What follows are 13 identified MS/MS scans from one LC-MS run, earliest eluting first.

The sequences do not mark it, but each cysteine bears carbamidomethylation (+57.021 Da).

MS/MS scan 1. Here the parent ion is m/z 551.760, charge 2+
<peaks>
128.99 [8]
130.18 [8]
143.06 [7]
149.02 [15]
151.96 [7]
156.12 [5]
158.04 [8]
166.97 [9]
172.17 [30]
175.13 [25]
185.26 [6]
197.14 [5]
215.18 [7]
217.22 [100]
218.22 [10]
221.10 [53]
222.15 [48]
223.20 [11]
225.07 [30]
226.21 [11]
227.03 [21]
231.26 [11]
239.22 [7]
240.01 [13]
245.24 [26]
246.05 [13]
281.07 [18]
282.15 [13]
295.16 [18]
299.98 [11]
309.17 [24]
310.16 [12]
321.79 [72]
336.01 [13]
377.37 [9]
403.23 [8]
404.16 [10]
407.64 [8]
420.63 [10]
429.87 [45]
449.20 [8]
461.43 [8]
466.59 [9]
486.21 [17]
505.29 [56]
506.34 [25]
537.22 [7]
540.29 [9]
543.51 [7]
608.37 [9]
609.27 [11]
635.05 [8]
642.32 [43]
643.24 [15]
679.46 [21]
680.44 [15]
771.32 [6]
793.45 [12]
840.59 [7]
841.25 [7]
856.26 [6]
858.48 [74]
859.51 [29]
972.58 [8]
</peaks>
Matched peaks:
- 175.13: y1
- 217.22: a2
- 245.24: b2
- 321.79: y6++
- 429.87: y8++
- 486.21: y9++
- 505.29: y5
- 506.34: y5 isotope
- 642.32: y6
- 643.24: y6 isotope
- 771.32: y7
- 858.48: y8
- 859.51: y8 isotope
Top hit: MLSEHGMAAR
Certainty: 0.99
Alternatives: n/a

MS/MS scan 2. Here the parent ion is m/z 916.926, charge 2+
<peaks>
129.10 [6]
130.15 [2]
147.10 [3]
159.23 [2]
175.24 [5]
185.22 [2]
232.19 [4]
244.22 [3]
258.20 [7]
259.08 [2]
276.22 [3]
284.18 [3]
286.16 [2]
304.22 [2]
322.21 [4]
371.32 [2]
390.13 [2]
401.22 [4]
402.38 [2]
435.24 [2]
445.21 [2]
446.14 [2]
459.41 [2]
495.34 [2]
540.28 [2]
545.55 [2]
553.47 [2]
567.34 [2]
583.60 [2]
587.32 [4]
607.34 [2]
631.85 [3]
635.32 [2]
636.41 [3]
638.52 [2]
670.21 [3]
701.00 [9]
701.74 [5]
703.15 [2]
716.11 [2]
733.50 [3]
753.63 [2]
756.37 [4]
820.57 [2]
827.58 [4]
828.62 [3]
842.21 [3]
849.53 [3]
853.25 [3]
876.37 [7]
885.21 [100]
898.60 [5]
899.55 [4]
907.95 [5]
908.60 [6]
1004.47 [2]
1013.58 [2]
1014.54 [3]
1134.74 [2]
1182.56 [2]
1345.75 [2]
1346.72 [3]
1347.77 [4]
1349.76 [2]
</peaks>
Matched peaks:
- 129.10: a1
- 175.24: y1
- 258.20: a2
- 286.16: b2
- 304.22: y2-H2O
- 322.21: y2
- 401.22: b3
- 587.32: b5
- 898.60: b8
- 907.95: precursor-H2O++
- 1013.58: b9
Top hit: REDGEPITDAQIADM[+15.9949]R
Certainty: 0.90
Alternatives: n/a

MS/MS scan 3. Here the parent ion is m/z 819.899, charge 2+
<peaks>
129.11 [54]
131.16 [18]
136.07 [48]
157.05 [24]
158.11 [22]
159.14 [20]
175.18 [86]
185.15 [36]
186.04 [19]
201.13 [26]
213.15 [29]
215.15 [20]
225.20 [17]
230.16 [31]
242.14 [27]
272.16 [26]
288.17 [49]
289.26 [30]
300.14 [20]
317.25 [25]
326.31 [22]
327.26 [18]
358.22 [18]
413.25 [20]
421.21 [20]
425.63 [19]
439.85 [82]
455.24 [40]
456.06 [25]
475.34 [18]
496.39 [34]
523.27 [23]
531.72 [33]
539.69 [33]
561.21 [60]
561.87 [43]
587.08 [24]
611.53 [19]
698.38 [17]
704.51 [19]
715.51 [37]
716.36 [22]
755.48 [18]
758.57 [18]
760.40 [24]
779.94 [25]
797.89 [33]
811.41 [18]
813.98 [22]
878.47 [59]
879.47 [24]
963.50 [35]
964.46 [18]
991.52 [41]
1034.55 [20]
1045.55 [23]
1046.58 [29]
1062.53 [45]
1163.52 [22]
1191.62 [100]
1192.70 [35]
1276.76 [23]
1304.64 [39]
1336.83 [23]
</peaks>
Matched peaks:
- 129.11: a1
- 136.07: immonium Y
- 317.25: y3-H2O
- 439.85: b7++
- 496.39: b8++
- 698.38: b6-NH3
- 715.51: b6
- 716.36: b6 isotope
- 878.47: b7
- 879.47: b7 isotope
- 991.52: b8
- 1034.55: y9-H2O or a9
- 1045.55: b9-NH3
- 1062.53: b9
- 1191.62: b10
- 1192.70: b10 isotope
- 1304.64: b11
Top hit: RACQAQYLAELQTS
Certainty: 0.99
Alternatives: n/a

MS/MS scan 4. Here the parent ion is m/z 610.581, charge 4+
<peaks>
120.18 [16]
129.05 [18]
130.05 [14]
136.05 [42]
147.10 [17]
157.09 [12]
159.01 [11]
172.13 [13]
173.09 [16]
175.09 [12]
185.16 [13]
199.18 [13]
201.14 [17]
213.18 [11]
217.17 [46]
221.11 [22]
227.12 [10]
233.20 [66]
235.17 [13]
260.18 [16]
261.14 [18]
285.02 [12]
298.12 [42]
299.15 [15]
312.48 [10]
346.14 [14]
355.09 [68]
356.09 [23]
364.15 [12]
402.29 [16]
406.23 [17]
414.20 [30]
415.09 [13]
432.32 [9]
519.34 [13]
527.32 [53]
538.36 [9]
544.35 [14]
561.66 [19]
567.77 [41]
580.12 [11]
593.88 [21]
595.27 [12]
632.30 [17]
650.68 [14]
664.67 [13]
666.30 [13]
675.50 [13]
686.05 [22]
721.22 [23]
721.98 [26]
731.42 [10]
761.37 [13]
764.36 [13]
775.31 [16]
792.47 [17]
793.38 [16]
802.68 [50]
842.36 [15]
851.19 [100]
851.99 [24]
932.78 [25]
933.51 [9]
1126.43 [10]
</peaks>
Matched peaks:
- 120.18: immonium F
- 129.05: y1-H2O
- 136.05: immonium Y
- 147.10: y1
- 233.20: a2
- 260.18: y2
- 261.14: b2
- 402.29: y4
- 567.77: y17+++
- 802.68: y16++
- 851.19: y17++
- 932.78: y18++
- 933.51: b8
Top hit: LFDTVYPPGRGPHTSAEVIAALK
Certainty: 0.90
Alternatives: n/a

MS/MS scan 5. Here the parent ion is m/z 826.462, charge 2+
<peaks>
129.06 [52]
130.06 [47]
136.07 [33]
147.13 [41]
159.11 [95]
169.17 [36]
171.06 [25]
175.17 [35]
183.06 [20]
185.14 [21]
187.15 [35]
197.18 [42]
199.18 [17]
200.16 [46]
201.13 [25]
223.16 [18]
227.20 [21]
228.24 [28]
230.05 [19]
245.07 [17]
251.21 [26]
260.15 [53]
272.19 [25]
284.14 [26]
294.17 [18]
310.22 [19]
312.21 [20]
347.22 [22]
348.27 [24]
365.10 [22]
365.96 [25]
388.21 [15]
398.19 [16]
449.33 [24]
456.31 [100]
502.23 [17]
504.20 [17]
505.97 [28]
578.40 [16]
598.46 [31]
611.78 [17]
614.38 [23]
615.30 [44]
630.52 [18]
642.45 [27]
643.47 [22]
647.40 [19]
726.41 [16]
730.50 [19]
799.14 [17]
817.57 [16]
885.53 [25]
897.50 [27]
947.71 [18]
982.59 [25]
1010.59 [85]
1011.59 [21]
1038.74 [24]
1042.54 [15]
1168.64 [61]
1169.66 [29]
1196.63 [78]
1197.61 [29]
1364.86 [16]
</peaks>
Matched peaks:
- 129.06: y1-H2O
- 147.13: y1
- 159.11: immonium W
- 227.20: b2-NH3
- 260.15: y2
- 449.33: b8++
- 456.31: y4
- 505.97: b9++
- 614.38: b5
- 642.45: y5
- 647.40: b11++
- 817.57: precursor-H2O++
- 897.50: b8
- 982.59: a9
- 1010.59: b9
- 1011.59: b9 isotope
- 1038.74: y9
- 1196.63: b10
- 1197.61: b10 isotope
Top hit: SREQIPDALWPVLK
Certainty: 0.99
Alternatives: n/a

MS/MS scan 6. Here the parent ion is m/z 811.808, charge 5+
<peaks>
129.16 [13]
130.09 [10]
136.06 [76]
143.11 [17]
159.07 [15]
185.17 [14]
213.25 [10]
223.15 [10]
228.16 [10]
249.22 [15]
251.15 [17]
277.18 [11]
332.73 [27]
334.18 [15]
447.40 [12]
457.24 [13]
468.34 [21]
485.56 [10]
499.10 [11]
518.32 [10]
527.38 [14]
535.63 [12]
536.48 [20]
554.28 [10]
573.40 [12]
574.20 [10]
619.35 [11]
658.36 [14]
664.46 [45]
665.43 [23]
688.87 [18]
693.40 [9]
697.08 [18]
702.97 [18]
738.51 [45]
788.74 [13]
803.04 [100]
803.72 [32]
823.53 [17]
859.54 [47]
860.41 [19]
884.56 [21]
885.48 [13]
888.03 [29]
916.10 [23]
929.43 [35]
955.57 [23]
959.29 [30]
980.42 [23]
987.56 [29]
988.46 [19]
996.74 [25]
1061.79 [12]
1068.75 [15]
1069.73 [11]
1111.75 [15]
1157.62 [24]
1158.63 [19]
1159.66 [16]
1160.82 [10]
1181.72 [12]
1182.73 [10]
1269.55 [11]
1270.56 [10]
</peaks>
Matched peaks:
- 129.16: y1-H2O
- 136.06: immonium Y
- 249.22: a2
- 277.18: b2
- 332.73: y6++
- 468.34: y4
- 527.38: b4
- 658.36: b5
- 664.46: y6
- 665.43: y6 isotope
- 803.72: b21+++
- 884.56: y8
- 885.48: y8 isotope
- 929.43: y24+++
- 955.57: y9
- 987.56: b9
- 988.46: b9 isotope
- 1068.75: y10
- 1069.73: y10 isotope
- 1157.62: b11
- 1158.63: b11 isotope
- 1181.72: y11
- 1182.73: y11 isotope
Top hit: YLLHMGQSGIGLPDESYFRDEQHAEILAGYPVHIAK
Certainty: 0.90
Alternatives: n/a

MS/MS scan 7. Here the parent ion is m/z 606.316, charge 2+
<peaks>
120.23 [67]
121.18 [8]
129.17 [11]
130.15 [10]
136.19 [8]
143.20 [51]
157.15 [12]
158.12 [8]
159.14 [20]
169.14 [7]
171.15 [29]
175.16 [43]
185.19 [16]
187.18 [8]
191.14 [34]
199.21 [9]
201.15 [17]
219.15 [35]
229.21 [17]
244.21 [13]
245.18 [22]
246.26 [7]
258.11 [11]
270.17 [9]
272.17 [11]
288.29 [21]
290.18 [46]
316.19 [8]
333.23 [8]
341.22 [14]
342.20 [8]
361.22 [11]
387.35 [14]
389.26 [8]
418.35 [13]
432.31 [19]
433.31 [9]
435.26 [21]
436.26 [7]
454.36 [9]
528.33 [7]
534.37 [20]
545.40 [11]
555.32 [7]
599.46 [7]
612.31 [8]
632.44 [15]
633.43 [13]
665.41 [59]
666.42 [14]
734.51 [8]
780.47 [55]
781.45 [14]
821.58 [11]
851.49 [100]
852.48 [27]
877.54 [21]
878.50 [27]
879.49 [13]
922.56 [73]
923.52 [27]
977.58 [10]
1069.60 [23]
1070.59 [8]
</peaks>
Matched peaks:
- 120.23: immonium F
- 143.20: b2
- 157.15: y1-H2O
- 175.16: y1
- 270.17: y2-H2O
- 272.17: b3-H2O
- 288.29: y2
- 290.18: b3
- 333.23: a4 or y5++
- 361.22: b4
- 432.31: b5
- 435.26: y3
- 436.26: y3 isotope
- 534.37: y4
- 665.41: y5
- 666.42: y5 isotope
- 780.47: y6
- 781.45: y6 isotope
- 851.49: y7
- 852.48: y7 isotope
- 922.56: y8
- 923.52: y8 isotope
- 1069.60: y9
- 1070.59: y9 isotope
Top hit: AAFAADMVFLR
Certainty: 0.99
Alternatives: n/a

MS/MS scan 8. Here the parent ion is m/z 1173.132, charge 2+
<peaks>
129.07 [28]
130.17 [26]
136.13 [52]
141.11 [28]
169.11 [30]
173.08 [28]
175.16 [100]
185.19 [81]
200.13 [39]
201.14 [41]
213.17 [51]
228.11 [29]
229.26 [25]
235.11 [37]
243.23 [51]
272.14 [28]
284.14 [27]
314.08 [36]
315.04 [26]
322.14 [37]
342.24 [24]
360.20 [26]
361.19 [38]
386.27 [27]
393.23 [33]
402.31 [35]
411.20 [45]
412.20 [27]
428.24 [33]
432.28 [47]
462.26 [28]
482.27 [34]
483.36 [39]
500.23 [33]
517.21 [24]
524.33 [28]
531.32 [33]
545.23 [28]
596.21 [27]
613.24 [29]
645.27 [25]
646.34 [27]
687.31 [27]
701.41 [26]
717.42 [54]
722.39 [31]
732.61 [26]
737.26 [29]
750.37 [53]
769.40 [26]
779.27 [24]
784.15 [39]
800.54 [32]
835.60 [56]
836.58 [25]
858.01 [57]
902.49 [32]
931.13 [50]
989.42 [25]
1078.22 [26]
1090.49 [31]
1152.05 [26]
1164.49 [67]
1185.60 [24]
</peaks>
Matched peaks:
- 175.16: y1
- 243.23: b3
- 386.27: y3-NH3
- 482.27: b6-H2O
- 500.23: b6
- 524.33: b11++
- 596.21: b7-NH3
- 613.24: b7
- 687.31: y6
- 750.37: b8
- 800.54: y7
- 1164.49: precursor-H2O++
- 1185.60: y11
Top hit: NGALSGIHPAELSAQVLNGLVER
Certainty: 0.90
Alternatives: n/a

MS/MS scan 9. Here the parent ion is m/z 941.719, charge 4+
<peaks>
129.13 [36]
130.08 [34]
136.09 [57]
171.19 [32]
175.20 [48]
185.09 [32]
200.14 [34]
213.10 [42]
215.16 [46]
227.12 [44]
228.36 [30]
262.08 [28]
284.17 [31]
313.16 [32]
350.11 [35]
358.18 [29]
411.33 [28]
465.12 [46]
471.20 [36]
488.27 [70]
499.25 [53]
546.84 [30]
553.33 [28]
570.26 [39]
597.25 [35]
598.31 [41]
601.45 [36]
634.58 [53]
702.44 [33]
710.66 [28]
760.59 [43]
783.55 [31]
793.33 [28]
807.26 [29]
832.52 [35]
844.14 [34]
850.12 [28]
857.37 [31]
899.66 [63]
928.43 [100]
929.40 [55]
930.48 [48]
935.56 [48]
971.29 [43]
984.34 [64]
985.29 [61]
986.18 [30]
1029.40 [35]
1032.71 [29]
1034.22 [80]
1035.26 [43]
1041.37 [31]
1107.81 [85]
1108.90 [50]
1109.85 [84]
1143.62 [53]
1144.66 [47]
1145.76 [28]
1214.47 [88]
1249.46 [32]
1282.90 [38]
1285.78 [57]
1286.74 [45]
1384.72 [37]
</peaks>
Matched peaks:
- 129.13: y1-H2O
- 136.09: immonium Y
- 262.08: y2
- 350.11: b2
- 597.25: y5
- 807.26: b13++
- 928.43: y8
- 929.40: y8 isotope
- 984.34: y18++ or b17++
- 1034.22: b18++
- 1041.37: y9 or y19++
- 1107.81: b19++
- 1249.46: b22++
Top hit: YWVVDDIRPAFIHANAVVFPDAPELPPHGYDDK
Certainty: 0.90
Alternatives: n/a

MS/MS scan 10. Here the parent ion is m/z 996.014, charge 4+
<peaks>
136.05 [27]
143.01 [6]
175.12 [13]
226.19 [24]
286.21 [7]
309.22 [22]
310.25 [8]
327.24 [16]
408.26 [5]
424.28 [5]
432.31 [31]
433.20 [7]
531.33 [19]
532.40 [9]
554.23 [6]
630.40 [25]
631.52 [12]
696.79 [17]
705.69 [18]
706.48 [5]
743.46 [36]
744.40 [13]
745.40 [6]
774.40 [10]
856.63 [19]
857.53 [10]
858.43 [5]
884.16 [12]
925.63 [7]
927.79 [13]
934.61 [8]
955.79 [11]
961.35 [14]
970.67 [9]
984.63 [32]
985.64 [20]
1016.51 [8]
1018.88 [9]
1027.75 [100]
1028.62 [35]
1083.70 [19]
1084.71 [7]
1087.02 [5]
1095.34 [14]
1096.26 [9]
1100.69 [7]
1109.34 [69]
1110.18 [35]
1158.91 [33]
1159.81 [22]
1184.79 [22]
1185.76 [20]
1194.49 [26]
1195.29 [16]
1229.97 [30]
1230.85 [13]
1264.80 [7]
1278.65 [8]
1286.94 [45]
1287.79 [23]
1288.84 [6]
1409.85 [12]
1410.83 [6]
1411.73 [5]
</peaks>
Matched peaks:
- 136.05: immonium Y
- 175.12: y1
- 286.21: y2-H2O
- 432.31: y4
- 433.20: y4 isotope
- 531.33: y5
- 532.40: y5 isotope
- 630.40: y6
- 631.52: y6 isotope
- 705.69: y13++
- 743.46: y7
- 744.40: y7 isotope
- 774.40: b6
- 856.63: y8
- 857.53: y8 isotope
- 884.16: b15++
- 934.61: b16++
- 955.79: y18-H2O++
- 984.63: y9
- 985.64: y9 isotope
- 1016.51: b8
- 1027.75: b18++
- 1083.70: y10
- 1084.71: y10 isotope
- 1109.34: b19++
- 1158.91: b20++
- 1184.79: y11
- 1185.76: y11 isotope
- 1194.49: b21++
- 1229.97: b22++
- 1286.94: b23++
- 1409.85: y13
- 1410.83: y13 isotope
Top hit: RYPELDLELITDHGNTADYVAANPQTVQLIVVGAER
Certainty: 0.99
Alternatives: n/a

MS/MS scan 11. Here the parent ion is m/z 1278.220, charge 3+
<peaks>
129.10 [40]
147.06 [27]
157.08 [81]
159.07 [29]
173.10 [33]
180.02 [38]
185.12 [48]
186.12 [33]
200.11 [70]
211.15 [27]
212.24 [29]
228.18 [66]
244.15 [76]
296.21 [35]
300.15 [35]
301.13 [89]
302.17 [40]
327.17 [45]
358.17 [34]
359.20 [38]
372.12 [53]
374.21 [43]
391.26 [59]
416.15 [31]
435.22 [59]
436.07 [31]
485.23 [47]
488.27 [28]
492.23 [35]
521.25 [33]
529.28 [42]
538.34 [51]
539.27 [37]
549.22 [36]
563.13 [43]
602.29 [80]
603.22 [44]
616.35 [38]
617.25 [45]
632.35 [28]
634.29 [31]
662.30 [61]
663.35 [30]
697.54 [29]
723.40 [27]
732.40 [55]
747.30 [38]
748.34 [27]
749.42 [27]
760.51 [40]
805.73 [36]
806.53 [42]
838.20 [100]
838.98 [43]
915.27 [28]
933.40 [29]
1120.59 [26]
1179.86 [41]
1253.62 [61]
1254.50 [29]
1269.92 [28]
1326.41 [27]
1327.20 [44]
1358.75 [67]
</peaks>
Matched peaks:
- 129.10: y1-H2O
- 147.06: y1
- 157.08: a2
- 159.07: immonium W
- 185.12: b2
- 244.15: y2
- 300.15: b3
- 391.26: y3
- 485.23: b5
- 488.27: y4-NH3
- 602.29: y5
- 616.35: y17+++
- 632.35: b6
- 747.30: b7
- 933.40: b8
- 1179.86: y21++
Top hit: AIDGQFDWGQPLFSYNFGDPDSRNDDDSAPNM[+15.9949]PK
Certainty: 0.90
Alternatives: n/a

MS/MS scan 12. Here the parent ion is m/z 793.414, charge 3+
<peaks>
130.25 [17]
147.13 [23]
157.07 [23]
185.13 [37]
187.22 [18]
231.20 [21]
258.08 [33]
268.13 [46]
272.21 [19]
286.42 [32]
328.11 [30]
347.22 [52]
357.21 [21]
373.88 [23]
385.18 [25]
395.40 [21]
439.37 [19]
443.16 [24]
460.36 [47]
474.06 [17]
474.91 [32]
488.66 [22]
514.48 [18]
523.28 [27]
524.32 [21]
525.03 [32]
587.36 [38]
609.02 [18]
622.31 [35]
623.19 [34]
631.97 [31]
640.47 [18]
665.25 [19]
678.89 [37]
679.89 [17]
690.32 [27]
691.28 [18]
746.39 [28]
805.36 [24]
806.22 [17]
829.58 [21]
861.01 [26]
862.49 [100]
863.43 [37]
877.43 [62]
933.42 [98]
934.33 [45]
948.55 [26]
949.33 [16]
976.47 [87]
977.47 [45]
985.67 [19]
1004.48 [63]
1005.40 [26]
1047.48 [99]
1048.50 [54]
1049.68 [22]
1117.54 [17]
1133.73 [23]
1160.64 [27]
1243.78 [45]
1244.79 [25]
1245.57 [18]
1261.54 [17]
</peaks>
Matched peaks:
- 147.13: y1
- 347.22: y3
- 373.88: b6++
- 439.37: b7++
- 443.16: y4-NH3
- 460.36: y4
- 488.66: b8++
- 622.31: b11-H2O++
- 678.89: b12-H2O++
- 690.32: y6
- 746.39: b6
- 805.36: y7
- 862.49: y8
- 863.43: y8 isotope
- 877.43: b7
- 933.42: y9
- 934.33: y9 isotope
- 976.47: b8
- 977.47: b8 isotope
- 1004.48: y10
- 1005.40: y10 isotope
- 1047.48: b9
- 1048.50: b9 isotope
- 1117.54: y11
- 1160.64: b10
- 1261.54: b11
Top hit: FEDRVVMVALTLAAGDTELAEK
Certainty: 0.99
Alternatives: n/a

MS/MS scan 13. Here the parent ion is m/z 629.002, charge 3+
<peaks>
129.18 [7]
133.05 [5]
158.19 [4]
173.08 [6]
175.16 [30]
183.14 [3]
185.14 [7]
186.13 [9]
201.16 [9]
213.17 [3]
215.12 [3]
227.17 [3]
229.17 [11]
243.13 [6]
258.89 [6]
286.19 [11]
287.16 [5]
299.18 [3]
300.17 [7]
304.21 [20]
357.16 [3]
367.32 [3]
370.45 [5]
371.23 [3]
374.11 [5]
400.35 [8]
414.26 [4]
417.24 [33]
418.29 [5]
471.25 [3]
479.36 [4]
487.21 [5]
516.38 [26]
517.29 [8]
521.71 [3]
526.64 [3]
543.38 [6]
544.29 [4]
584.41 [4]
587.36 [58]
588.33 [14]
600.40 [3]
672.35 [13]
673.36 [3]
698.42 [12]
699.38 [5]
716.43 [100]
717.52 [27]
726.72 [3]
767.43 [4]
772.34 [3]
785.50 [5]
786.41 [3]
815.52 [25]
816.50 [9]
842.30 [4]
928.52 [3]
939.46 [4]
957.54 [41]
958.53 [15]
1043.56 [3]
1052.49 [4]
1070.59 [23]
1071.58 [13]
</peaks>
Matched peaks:
- 175.16: y1
- 186.13: b2
- 286.19: y2-H2O
- 299.18: b3
- 304.21: y2
- 400.35: y3-NH3
- 414.26: b4
- 417.24: y3
- 418.29: y3 isotope
- 479.36: b9++
- 516.38: y4
- 517.29: y4 isotope
- 543.38: b5
- 587.36: y5
- 588.33: y5 isotope
- 672.35: b6
- 673.36: b6 isotope
- 698.42: y6-H2O
- 716.43: y6
- 717.52: y6 isotope
- 767.43: b7-H2O
- 785.50: b7
- 786.41: b7 isotope
- 815.52: y7
- 816.50: y7 isotope
- 928.52: y8
- 939.46: b9-H2O
- 957.54: b9
- 958.53: b9 isotope
- 1043.56: y9
- 1070.59: b10
- 1071.58: b10 isotope
Top hit: GKLDEELGDLVEAVLER
Certainty: 0.99
Alternatives: n/a

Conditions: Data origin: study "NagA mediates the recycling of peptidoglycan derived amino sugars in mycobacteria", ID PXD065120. The sample analysed here came from Mycolicibacterium smegmatis. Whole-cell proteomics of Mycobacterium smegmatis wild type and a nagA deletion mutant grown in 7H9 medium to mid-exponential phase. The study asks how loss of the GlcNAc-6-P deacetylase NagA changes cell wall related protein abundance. Experimental condition: material: whole cells; medium: Middlebrook 7H9; time: mid-exponential phase (OD600 0.8); genotype: wild type. The protease used was trypsin. Recorded on Orbitrap Fusion. The fragment scans are low resolution (about ±0.5 m/z).